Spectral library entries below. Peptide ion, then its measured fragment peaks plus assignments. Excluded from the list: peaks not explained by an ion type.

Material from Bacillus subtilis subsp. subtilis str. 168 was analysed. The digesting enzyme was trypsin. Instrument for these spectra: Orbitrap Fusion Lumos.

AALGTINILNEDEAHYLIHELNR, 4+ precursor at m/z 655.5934
200.139/18 <internal IN-CO>
228.134/20 <internal IN>
254.150/12 <internal LGT-H2O>
256.166/17 <b3>
272.161/9 <internal LGT>
334.678/9 <y5++>
396.224/8 <b5-H2O>
620.075/75 <y21++++>
620.327/80 <y21++++ iso1>
622.643/19 <y15+++>
622.977/37 <y15+++ iso1>
651.092/40 <p-H2O++++>
651.343/69 <p-NH3++++>
668.348/13 <y5>
697.862/9 <y11++>
698.353/25 <y17+++>
736.047/42 <y18+++>
755.376/16 <y12++>
769.730/20 <y19+++>
770.064/33 <y19+++ iso1>
788.736/76 <y20+++>
811.381/62 <y13-NH3++>
819.896/20 <y13++>
826.432/25 <y21+++>
826.766/54 <y21+++ iso1>
876.919/73 <y14++>
933.461/72 <y15++>
933.963/100 <y15++ iso1>
990.003/30 <y16++>
1047.025/33 <y17++>
1057.582/13 <y8>
1194.635/9 <y9>
Assignment confidence: secure

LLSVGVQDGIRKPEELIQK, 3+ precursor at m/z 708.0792
159.113/4 <internal SV-CO>
173.128/4 <internal LS-CO>
187.108/2 <internal SV>
199.180/34 <a2>
200.140/2 <internal VQ-CO>
201.123/4 <internal LS>
227.175/18 <b2>
228.134/4 <internal VQ>
242.150/2 <internal IQ>
275.171/5 <y2>
296.197/6 <b3-H2O>
314.208/9 <b3>
395.266/7 <b4-H2O>
603.679/6 <y16+++>
632.690/15 <y17+++>
655.893/7 <y11++>
670.385/8 <y18+++>
702.076/14 <p-H2O+++>
777.435/7 <y13++>
826.969/5 <y14++>
827.472/7 <y14++ iso1>
855.481/51 <y15++>
905.016/15 <y16++>
939.524/3 <y17-H2O++>
948.531/100 <y17++>
988.564/3 <b18++>
1005.073/9 <y18++>
1310.779/5 <y11>
Assignment confidence: secure